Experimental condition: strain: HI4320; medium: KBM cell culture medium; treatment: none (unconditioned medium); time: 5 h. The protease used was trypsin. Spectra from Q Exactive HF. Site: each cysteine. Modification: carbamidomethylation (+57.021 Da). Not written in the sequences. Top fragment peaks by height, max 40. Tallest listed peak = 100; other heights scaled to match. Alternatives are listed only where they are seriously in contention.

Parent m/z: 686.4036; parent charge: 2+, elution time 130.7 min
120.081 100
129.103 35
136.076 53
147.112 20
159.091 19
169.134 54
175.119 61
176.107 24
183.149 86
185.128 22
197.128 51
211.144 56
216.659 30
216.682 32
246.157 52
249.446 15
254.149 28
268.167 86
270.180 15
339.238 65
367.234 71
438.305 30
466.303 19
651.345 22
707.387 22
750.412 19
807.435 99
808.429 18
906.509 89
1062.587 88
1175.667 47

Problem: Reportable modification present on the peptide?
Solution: No, none.

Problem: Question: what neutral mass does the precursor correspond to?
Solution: 1370.793 Da, where the mass equals 2 times (m/z − 1.00728).

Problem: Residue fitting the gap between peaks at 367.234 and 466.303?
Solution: It works out to 99.069, which fits valine (V) (residue mass 99.068).

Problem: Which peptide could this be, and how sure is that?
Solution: VPLGVVGVIYEAR [almost certain]

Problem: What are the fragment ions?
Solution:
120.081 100 n/a
129.103 35 n/a
136.076 53 imm Y
147.112 20 n/a
159.091 19 n/a
169.134 54 a2
175.119 61 y1
176.107 24 n/a
183.149 86 internal PL-CO
185.128 22 n/a
197.128 51 b2
211.144 56 internal PL
216.659 30 n/a
216.682 32 n/a
246.157 52 y2
249.446 15 n/a
254.149 28 n/a
268.167 86 internal PLG
270.180 15 internal LGV
339.238 65 a4
367.234 71 b4
438.305 30 a5
466.303 19 b5
651.345 22 y5
707.387 22 n/a
750.412 19 y6
807.435 99 y7
808.429 18 n/a
906.509 89 y8
1062.587 88 y10
1175.667 47 y11

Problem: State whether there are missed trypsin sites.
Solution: Missed sites: 0.

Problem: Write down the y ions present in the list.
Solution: y1, y2, y5, y6, y7, y8, y10 and y11.